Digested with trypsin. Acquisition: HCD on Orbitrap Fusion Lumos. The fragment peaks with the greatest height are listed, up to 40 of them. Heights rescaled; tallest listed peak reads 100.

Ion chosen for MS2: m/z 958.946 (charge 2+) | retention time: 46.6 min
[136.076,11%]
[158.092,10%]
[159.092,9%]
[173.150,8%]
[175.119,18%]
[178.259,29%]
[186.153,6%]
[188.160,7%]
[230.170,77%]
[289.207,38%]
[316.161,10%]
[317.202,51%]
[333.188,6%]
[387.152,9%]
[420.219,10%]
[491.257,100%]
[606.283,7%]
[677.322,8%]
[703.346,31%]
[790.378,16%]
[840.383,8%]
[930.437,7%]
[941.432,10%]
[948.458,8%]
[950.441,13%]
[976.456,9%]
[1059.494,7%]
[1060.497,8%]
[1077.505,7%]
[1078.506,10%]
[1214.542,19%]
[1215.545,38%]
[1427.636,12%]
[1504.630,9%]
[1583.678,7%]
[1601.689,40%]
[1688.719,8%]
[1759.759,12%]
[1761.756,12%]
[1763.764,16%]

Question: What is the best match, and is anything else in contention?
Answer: [TMT6plex]-SPSSDSWTYADASTGR (prob. 0.99)

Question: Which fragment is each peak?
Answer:
136.076 imm(Y)
158.092 y1-NH3
159.092 imm(W)
175.119 y1
230.170 tag ion
289.207 a1
316.161 y3-NH3
317.202 b1
333.188 y3
387.152 int(PSSD)
420.219 y4
491.257 y5
606.283 y6
677.322 y7
703.346 b5
790.378 b6
840.383 y8
941.432 y9
948.458 a7
976.456 b7
1059.494 b8-H2O
1060.497 b8-H2O 13C
1077.505 b8
1214.542 y11